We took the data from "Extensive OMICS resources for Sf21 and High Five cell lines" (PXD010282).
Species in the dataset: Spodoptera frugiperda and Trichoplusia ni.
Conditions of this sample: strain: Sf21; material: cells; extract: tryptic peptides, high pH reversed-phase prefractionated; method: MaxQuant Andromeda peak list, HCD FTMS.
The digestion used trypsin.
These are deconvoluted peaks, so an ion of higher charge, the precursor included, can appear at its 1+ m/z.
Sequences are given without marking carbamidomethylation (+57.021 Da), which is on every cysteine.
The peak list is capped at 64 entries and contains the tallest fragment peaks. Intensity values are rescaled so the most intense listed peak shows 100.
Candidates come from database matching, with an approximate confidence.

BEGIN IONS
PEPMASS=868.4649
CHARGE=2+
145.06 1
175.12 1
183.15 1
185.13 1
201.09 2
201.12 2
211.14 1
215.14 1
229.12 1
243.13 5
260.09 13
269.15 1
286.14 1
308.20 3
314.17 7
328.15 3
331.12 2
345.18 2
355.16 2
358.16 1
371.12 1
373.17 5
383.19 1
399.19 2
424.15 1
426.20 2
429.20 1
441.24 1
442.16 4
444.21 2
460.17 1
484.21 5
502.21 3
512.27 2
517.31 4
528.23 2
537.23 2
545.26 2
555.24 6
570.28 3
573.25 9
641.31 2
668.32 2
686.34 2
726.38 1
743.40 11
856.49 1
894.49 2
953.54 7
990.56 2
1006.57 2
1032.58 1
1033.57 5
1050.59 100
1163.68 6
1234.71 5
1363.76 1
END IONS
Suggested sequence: SGDLEALPPIPETALGR
Estimated confidence: 99%
Precursor error: +0.0 ppm | Matched intensity: 89% | Bonds covered: 11 of 16 | Protein match: Small ribosomal subunit protein uS15m (SFRICE_014903, A0A2H1VU18) | Stretches of unproven order: S1-G2, P11-E12, T13-G16
What each peak is: {"b_2": 145.06, "y_1": 175.12, "internal LP-28": 183.15, "internal AL": 185.13, "internal EA": 201.09, "internal DL-28": 201.12, "internal LP": 211.14, "internal LE-28": 215.14, "internal DL": 229.12, "internal LE": 243.13, "b_3": 260.09, "internal GDL": 286.14, "internal LPP": 308.20, "internal LEA": 314.17, "internal PET": 328.15, "a_4": 345.18, "b_4-18": 355.16, "internal DLE": 358.16, "b_4": 373.17, "internal PETA": 399.19, "internal DLEA": 429.20, "internal IPET": 441.24, "b_5-18": 484.21, "b_5": 502.21, "internal PETAL": 512.27, "y_5": 517.31, "a_6": 545.26, "b_6-18": 555.24, "b_6": 573.25, "b_7-18": 668.32, "b_7": 686.34, "y_7-17": 726.38, "y_7": 743.40, "y_8": 856.49, "y_9": 953.54, "y_10-18": 1032.58, "y_10-17": 1033.57, "y_10": 1050.59, "y_11": 1163.68, "y_12": 1234.71, "y_13": 1363.76}